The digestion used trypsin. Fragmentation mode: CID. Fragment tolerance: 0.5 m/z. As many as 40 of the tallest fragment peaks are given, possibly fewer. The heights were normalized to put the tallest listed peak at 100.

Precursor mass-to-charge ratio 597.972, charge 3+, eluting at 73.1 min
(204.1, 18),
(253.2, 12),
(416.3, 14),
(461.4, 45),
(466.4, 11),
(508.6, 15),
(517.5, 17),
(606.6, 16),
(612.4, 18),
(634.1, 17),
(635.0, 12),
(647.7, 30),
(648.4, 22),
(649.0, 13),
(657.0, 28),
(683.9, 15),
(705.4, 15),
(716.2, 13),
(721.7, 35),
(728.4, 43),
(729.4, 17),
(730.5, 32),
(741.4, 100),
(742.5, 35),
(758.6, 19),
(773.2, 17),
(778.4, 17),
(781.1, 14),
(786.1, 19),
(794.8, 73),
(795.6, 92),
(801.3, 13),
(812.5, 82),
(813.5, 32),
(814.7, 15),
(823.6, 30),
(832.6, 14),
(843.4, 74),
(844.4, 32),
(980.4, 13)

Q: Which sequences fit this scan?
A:
#1 IRQTIEAHDFTFEGK, 99%

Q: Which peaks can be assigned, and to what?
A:
204.1 y2
253.2 b2-NH3
466.4 b8-H2O^2+
508.6 y13^3+
517.5 y9-H2O^2+
606.6 b10^2+
612.4 b5
647.7 y11^2+ or b11-H2O^2+
657.0 b11^2+
728.4 y6
729.4 y6 M+1
730.5 b12^2+
741.4 b6
742.5 b6 M+1
786.1 b13-H2O^2+
794.8 b13^2+
812.5 b7
813.5 b7 M+1
823.6 b14^2+
843.4 y7
844.4 y7 M+1
980.4 y8

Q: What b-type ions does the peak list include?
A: b5, b6, b7, b10, b11, b12, b13 and b14.

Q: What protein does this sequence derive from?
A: diguanylate cyclase (B9G79_14755, A0A1Z3NB86, Bdellovibrio bacteriovorus), residues 250 to 264.

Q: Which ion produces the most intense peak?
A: The signal at m/z 741.4 corresponds to b6, namely the first 6 residues (IRQTIE), charge 1+.